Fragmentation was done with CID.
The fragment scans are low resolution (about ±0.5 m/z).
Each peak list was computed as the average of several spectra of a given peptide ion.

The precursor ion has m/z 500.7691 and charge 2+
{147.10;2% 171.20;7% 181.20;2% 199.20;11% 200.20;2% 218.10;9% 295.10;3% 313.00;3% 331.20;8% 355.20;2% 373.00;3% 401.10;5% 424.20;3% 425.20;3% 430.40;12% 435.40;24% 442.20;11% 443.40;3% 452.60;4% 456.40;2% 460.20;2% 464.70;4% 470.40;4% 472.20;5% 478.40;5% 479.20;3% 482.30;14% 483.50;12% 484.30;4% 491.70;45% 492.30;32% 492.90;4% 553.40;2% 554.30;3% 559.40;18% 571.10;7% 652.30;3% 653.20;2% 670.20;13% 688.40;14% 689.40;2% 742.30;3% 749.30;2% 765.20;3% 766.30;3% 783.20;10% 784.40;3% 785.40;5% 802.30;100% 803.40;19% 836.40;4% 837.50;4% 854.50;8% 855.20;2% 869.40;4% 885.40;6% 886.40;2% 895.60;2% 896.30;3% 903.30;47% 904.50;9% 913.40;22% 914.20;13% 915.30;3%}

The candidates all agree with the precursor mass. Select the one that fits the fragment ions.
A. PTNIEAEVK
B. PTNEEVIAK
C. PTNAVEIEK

(B)
The b and y ions that match come to 8 for A, 16 for B and 9 for C.

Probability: 99%
Ions assigned: y1 (147.10) | y2 (218.10) | y3 (331.20) | y4 (430.40) | y5 (559.40) | y6 (688.40) | y7 (802.30) | y8 (903.30) | b2 (199.20) | b4 (442.20) | b5 (571.10) | b6 (670.20) | b7 (783.20) | b8 (854.50) | y7-NH3 (785.40) | y8-H2O (885.40) | b2-H2O (181.20) | b3-H2O (295.10) | b4-H2O (424.20) | b5-NH3 (554.30) | b6-H2O (652.30) | b7-NH3 (766.30) | b8-H2O (836.40) | b8-NH3 (837.50) | a2 (171.20) | parent-H2O++ (491.70) | b4 M+1 (443.40) | y6 M+1 (689.40) | y7 M+1 (803.40)